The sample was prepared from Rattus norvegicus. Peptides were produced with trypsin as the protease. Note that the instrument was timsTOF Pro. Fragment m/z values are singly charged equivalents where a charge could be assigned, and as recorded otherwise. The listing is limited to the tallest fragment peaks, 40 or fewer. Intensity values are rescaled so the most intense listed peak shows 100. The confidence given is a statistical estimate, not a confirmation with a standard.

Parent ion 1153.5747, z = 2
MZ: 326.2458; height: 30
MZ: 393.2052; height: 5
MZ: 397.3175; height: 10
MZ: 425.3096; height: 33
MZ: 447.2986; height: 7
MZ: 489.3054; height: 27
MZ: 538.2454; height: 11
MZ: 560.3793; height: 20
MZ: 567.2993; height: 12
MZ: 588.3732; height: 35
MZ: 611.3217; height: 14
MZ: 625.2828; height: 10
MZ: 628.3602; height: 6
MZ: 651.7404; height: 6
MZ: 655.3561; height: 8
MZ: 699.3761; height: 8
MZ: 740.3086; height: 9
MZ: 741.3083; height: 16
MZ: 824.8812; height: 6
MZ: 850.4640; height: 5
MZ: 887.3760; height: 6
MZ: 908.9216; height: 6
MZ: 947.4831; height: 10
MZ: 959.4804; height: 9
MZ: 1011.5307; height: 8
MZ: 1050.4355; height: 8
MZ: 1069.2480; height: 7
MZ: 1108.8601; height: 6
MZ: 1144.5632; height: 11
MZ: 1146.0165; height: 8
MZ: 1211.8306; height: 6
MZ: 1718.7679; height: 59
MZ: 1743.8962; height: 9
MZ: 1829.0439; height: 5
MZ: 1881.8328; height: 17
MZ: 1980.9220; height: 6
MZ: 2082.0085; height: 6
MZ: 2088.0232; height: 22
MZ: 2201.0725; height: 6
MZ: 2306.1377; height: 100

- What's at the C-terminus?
  The residue is serine (S).

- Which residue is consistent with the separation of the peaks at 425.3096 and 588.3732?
  Gap: 163.0636 | Match: tyrosine (Y) | Residue mass: 163.0633

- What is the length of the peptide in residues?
  A total of 19 residues.

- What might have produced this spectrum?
  LLVVYPWTQRYFDSFGDLS, 0.99

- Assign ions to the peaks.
  326.2458 [b3]; 397.3175 [a4]; 425.3096 [b4]; 538.2454 [y5]; 560.3793 [a5]; 588.3732 [b5]; 625.2828 [y6]; 740.3086 [y7]; 887.3760 [y8]; 1050.4355 [y9]; 1144.5632 [precursor-H2O++]; 1718.7679 [y14]; 1881.8328 [y15]; 1980.9220 [y16]; 2088.0232 [b17]; 2201.0725 [b18]; 2306.1377 [precursor]

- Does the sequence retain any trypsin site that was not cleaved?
  1, namely after R10.